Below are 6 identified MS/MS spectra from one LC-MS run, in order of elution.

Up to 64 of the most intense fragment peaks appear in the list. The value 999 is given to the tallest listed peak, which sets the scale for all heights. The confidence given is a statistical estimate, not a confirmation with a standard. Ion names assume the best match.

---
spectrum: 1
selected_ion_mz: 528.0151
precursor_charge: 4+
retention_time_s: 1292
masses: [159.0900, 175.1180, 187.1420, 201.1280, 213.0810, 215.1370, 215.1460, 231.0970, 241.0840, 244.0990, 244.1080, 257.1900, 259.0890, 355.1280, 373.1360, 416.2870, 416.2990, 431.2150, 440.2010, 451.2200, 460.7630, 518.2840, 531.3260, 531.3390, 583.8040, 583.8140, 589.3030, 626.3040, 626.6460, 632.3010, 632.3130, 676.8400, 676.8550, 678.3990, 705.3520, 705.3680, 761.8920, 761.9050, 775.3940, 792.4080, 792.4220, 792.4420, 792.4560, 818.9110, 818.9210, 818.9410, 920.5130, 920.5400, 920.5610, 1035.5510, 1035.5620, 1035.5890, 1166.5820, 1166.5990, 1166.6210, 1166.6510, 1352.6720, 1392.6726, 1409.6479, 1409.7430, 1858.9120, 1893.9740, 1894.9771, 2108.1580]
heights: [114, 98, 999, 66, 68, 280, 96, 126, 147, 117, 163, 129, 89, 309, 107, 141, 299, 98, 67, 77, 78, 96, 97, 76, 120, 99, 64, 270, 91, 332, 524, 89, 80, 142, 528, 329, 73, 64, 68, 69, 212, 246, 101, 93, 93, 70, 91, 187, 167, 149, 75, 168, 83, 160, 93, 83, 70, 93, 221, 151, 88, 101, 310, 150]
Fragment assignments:
175.1180 y1
416.2990 y3
531.3260 y4
678.3990 y5
792.4420 y6
920.5400 y7
460.7630 y7^2
1035.5620 y8
518.2840 y8^2
1166.5990 y9
583.8040 y9^2
1352.6720 y10
676.8400 y10^2
1409.7430 y11
705.3520 y11^2
761.8920 y12^2
818.9210 y13^2
589.3030 y14^3
1894.9771 y15
632.3130 y15^3
215.1370 b2
775.3940 y6-NH3
1392.6726 y11-NH3
187.1420 a2
231.0970 int. EE-CO
241.0840 int. EE-H2O
244.1080 int. GW
259.0890 int. EE
355.1280 int. EEN-H2O
373.1360 int. EEN
159.0900 Imm-W
Candidate peptides:
  TIEENIGWMDKNFDKIR: very high

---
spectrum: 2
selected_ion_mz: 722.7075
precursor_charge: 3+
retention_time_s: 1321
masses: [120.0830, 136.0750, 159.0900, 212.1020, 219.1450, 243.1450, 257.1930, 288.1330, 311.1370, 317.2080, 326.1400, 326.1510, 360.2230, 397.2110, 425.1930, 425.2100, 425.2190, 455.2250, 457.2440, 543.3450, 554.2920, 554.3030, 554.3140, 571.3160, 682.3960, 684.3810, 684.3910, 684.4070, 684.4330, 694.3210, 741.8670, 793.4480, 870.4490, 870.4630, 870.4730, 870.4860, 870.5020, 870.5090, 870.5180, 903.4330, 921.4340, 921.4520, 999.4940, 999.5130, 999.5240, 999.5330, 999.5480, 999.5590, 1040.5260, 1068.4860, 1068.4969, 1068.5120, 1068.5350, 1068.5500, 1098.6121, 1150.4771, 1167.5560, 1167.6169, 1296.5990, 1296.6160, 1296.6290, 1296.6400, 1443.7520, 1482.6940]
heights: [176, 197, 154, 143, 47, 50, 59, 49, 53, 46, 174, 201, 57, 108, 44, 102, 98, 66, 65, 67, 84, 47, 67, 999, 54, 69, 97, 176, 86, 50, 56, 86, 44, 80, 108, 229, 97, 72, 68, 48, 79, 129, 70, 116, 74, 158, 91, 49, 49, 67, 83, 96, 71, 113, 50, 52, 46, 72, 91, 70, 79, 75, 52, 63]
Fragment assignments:
360.2230 y3
571.3160 y5
684.4070 y6
870.4860 y7
999.5240 y8
1098.6121 y9
921.4340 b8
1068.5120 b9
1167.5560 b10
1296.6160 b11
1482.6940 b12
741.8670 b12^2
457.2440 y4-NH3
554.2920 y5-NH3
903.4330 b8-H2O
1040.5260 a9
212.1020 int. PN
243.1450 int. NK
311.1370 int. YF
326.1400 int. PNN
425.2100 int. PNNV
120.0830 Imm-F
136.0750 Imm-Y
159.0900 Imm-W
Candidate peptides:
  VQNKNSSYFVEWIPNNVK: high

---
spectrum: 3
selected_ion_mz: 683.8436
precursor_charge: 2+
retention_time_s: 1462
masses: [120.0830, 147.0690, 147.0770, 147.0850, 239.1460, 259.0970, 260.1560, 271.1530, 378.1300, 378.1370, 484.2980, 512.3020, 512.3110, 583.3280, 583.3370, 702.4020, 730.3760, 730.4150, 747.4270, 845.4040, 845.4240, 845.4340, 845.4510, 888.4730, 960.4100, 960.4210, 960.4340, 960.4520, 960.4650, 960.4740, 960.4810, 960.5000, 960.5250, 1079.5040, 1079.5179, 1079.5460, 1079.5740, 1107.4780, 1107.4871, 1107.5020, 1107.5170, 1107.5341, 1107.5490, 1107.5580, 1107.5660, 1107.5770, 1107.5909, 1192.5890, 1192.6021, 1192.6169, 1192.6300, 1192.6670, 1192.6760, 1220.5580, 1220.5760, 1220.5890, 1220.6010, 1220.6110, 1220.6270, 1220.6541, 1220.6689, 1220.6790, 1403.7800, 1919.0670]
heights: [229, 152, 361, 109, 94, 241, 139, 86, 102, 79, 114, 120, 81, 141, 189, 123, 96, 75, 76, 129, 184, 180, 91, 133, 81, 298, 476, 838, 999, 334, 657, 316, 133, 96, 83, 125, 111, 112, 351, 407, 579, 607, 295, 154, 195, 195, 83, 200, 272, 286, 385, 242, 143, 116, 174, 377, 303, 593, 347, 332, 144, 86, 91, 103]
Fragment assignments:
147.0770 y1
260.1560 y2
271.1530 b3
512.3020 b5
583.3280 b6
730.4150 b7
845.4240 b8
960.4520 b9
1107.5170 b10
1220.6010 b11
1079.5040 y9-NH3
484.2980 a5
702.4020 a7
1079.5179 a10
1192.6021 a11
378.1300 int. FDD
120.0830 Imm-F
Candidate peptides:
  GRGQIAFDDFIQ: very high

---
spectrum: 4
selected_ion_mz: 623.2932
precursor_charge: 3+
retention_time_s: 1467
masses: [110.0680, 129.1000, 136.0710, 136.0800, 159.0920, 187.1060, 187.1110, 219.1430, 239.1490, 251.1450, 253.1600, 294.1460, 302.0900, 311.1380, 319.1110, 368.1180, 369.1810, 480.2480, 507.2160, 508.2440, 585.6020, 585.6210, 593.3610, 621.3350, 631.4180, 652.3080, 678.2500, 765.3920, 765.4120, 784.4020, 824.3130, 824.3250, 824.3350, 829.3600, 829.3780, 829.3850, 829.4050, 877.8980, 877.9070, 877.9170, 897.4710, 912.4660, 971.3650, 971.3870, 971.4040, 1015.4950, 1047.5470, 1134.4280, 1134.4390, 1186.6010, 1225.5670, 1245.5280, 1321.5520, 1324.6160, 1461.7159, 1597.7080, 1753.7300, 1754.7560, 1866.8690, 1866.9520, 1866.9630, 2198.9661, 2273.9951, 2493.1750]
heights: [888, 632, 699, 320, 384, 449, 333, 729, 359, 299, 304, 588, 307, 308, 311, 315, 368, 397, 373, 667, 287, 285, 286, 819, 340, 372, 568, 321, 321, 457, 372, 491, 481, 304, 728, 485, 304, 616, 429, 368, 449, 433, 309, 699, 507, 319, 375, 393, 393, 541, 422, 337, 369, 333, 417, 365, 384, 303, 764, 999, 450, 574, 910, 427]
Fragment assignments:
294.1460 y2
824.3250 y6
971.3870 y7
1134.4390 y8
829.3600 y13^2
1754.7560 y14
877.8980 y14^2
585.6020 y14^3
621.3350 b6
897.4710 b8
Candidate peptides:
  LPSSVHLYFYDDHFQ: very high

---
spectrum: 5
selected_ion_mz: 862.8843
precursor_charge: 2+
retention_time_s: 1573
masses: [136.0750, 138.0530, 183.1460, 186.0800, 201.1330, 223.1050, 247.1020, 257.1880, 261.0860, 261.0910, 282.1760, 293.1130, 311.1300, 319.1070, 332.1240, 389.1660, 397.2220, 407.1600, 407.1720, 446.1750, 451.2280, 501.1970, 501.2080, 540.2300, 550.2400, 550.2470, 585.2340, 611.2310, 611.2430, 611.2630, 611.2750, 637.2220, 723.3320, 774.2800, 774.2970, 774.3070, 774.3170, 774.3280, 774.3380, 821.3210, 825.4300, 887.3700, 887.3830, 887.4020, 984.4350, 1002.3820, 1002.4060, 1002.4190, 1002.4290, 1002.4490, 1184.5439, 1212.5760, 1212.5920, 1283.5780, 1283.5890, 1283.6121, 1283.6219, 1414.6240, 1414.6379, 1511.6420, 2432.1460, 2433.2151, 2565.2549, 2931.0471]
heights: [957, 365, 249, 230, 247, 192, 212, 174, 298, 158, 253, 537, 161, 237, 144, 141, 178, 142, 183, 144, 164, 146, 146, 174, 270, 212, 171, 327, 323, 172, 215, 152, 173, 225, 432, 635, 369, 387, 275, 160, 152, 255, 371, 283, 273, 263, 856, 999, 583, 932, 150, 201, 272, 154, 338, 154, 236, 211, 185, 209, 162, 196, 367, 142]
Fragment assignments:
311.1300 y2
723.3320 y6
611.2430 b6
774.3070 b7
887.3830 b8
1002.4190 b9
550.2400 b10^2
1212.5760 b11
1283.5890 b12
1414.6240 b13
293.1130 y2-H2O
984.4350 b9-H2O
332.1240 int. AME
136.0750 Imm-Y
Candidate peptides:
  HGSEEAYIDPIAMEY: very high

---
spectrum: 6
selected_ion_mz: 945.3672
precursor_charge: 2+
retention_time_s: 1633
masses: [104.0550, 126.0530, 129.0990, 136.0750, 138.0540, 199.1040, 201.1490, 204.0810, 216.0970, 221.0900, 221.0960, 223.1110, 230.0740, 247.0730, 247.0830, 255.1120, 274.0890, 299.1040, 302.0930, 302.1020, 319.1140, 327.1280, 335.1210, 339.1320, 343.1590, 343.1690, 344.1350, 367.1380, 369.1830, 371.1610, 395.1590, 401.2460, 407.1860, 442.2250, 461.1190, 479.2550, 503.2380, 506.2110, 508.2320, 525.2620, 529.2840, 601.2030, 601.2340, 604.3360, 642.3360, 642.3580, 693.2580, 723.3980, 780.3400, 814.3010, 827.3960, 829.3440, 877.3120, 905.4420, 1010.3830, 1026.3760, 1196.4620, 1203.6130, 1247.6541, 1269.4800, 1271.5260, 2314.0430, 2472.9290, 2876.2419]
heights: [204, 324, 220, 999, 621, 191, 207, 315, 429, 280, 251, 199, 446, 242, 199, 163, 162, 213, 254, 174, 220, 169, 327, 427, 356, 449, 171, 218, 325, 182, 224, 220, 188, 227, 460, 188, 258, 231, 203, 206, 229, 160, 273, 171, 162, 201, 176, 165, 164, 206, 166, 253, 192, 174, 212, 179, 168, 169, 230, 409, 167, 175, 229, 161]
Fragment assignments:
221.0960 y2
247.0730 b2
506.2110 b4
1026.3760 b8
877.3120 b7-H2O
104.0550 Imm-M
Candidate peptides:
  MDMKEEMMNDAIDDAM: high

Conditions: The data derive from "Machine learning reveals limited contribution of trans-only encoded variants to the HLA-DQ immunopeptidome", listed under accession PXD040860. The sample analysed here came from Homo sapiens. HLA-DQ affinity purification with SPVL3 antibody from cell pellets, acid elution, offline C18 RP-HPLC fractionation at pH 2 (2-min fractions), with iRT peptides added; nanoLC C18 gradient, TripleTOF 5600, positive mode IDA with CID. Experimental condition: run type: fraction series; strain: IHW09004; material: HLA-homozygous B lymphoblastoid cells; medium: RPMI with 15% fetal bovine serum and sodium pyruvate; extract: HLA-DQ-bound peptides (SPVL3 antibody affinity eluate); fraction: RP-HPLC fraction 23. These are peptides measured without any protease digest. Mass spectrometer: TripleTOF 5600.